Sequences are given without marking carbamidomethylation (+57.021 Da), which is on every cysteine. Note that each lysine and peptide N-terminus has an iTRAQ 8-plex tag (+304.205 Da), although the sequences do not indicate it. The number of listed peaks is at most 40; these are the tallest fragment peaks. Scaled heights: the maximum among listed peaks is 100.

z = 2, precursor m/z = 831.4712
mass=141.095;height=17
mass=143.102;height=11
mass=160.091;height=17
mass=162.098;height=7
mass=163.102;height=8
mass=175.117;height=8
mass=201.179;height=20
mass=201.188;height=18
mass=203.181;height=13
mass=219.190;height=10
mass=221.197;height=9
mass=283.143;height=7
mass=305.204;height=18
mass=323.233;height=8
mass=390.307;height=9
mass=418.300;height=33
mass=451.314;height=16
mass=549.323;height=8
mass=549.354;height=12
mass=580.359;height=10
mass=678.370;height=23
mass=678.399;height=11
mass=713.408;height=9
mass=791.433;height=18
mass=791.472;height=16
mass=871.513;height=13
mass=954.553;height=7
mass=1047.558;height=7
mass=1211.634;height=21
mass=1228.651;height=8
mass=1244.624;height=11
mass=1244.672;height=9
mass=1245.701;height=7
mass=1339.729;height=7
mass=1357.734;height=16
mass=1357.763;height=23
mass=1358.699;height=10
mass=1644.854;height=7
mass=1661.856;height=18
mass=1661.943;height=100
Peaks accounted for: 451.314 = y1 +K, 580.359 = y2 +E, 1244.672 = y7, 418.300 = b1 +L, 678.370 = b3 +ME, 791.472 = b4 +I, 1211.634 = b7 +YQE, 390.307 = a1, 1661.943 = parent
ID: LMEIYQEK, secure
Calculated mass: 1660.9320 Da | Error: -2.5 ppm | Bonds covered: 5 of 7 | Organism: Mus musculus | Order taken from the database: M2-E3, Y5-Q6

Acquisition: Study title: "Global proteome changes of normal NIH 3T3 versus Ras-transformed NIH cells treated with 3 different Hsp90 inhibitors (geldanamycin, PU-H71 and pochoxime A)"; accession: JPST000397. The sample under study is from Mus musculus. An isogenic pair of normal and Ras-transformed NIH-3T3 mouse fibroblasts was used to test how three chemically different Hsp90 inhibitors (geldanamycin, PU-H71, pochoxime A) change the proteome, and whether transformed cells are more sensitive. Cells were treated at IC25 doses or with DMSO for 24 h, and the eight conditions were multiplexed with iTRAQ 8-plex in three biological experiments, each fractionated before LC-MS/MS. The sample: material: cultured fibroblast cells; time: 24 h treatment; medium: DMEM with 10% fetal bovine serum; mixed in run: normal NIH-3T3 and Ras-transformed NIH-3T3 cells treated with vehicle (DMSO), geldanamycin, PU-H71 or pochoxime A. Proteins were subjected to digestion with trypsin. Measured on TripleTOF 5600.